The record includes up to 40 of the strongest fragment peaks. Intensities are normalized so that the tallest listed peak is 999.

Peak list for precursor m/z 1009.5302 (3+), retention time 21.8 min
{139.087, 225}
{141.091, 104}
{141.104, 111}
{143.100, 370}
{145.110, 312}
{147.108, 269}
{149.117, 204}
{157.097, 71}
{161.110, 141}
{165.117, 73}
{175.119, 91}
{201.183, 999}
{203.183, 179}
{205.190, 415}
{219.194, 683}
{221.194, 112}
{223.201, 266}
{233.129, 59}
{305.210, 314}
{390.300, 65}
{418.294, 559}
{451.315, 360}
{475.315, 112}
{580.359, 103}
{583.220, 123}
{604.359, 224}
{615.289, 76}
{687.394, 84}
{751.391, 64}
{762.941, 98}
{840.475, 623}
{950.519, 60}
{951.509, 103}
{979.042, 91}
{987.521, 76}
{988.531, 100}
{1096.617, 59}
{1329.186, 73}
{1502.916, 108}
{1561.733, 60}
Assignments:
y1 +K[iTRAQ8plex]: 451.32
y2 +E: 580.36
y4 +PY: 840.48
y12++: 988.53
b1 +[iTRAQ8plex]-L: 418.29
b2 +G: 475.32
b3 +E: 604.36
b4 +M[Oxidation]: 751.39
y5-H2O: 950.52
y5-NH3: 951.51
b4-CH4SO: 687.39
b6-CH4SO: 987.52
a1: 390.30
cleaved tag: 305.21
Sequences that fit:
* [iTRAQ8plex]-LGEM[Oxidation]WNSSSAENK[iTRAQ8plex]QPYEK[iTRAQ8plex] (moderate, 80%)
* [iTRAQ8plex]-LGEM[Oxidation]WNSTAAEDK[iTRAQ8plex]QPYEK[iTRAQ8plex] at M+1 (very low, 5%)
Neutral mass: 3025.569 Da

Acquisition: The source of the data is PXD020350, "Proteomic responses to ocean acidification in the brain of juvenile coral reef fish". The sample originates from Acanthochromis polyacanthus. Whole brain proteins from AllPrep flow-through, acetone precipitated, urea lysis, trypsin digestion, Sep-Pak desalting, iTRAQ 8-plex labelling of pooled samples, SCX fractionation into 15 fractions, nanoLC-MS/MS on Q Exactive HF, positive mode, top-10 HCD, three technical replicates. Recorded for this sample: material: whole brain; time: juvenile, 5 weeks old; extract: protein, tryptic peptides, SCX fractionated; mixed channels: control and elevated CO2 (short-term, long-term, inter-generational) for sensitive and tolerant parental phenotypes. The digest was prepared with trypsin. Instrument for these spectra: Q Exactive HF.